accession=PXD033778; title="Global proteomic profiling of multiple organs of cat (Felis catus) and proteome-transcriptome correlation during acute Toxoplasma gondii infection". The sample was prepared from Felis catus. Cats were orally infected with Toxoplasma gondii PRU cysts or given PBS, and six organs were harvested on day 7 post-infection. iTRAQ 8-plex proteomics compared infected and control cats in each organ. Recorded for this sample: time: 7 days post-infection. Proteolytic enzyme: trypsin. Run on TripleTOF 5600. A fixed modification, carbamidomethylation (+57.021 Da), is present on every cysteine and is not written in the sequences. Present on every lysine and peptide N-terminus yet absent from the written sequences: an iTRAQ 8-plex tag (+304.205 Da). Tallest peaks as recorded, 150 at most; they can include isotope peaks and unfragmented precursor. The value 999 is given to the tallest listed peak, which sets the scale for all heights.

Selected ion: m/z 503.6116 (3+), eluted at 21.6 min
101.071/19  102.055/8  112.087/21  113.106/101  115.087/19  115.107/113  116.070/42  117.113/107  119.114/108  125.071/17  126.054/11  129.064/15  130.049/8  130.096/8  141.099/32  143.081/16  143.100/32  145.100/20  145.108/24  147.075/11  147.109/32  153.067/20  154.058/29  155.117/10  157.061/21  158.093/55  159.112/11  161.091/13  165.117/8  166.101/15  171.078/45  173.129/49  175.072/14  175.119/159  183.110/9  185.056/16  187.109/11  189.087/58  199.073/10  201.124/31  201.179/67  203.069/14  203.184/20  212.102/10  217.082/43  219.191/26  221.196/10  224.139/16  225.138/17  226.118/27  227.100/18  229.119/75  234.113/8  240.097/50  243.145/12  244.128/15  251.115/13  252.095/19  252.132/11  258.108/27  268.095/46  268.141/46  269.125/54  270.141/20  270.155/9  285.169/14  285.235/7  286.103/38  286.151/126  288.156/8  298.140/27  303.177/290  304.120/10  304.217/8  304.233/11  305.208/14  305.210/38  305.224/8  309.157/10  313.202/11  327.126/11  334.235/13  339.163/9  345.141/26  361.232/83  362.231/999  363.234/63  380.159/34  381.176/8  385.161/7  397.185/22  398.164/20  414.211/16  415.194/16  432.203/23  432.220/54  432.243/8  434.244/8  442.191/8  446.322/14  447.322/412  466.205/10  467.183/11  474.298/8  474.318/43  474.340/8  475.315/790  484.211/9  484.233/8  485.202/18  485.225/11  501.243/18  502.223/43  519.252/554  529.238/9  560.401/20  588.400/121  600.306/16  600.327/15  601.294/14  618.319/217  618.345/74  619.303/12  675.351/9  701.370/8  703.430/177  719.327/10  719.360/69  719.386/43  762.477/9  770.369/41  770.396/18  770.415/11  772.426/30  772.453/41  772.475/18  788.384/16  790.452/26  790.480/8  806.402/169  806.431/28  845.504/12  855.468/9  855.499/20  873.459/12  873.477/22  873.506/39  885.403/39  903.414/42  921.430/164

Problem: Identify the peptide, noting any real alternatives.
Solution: GIIDSTVSEQR (confident)

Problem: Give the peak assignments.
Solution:
101.071  immonium Q
102.055  immonium E
112.087  immonium R-NH3
113.106  reporter
115.107  reporter
117.113  reporter
119.114  reporter
158.093  y1-NH3+
159.112  internal VS-CO
161.091  internal ST-CO
171.078  internal ST-H2O
173.129  internal TV-CO
175.119  y1+
187.109  internal VS
189.087  internal ST
199.073  internal SE-H2O
201.124  internal TV
217.082  internal SE
229.119  internal ID
240.097  internal EQ-H2O
258.108  internal EQ
285.169  y2-H2O+
286.151  y2-NH3+
288.156  internal STV
303.177  y2+
305.210  cleaved tag
334.235  a1+
345.141  internal SEQ
362.231  b1+
363.234  b1+ isotope
414.211  y3-H2O+
415.194  y3-NH3+
432.220  y3+
447.322  a2+
475.315  b2+
501.243  y4-H2O+
519.252  y4+
560.401  a3+
588.400  b3+
600.306  y5-H2O+
601.294  y5-NH3+
618.319  y5+
703.430  b4+
719.360  y6+
772.453  b5-H2O+
788.384  y7-H2O+
790.452  b5+
806.402  y7+
873.506  b6-H2O+
903.414  y8-H2O+
921.430  y8+

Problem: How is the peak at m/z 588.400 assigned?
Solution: That's b3+ at m/z 588.400, in other words the first 3 residues (GII), charge 1+.

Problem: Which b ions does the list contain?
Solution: b1, b2, b3, b4 and b5.

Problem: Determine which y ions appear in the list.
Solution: y1, y2, y3, y4, y5, y6, y7 and y8.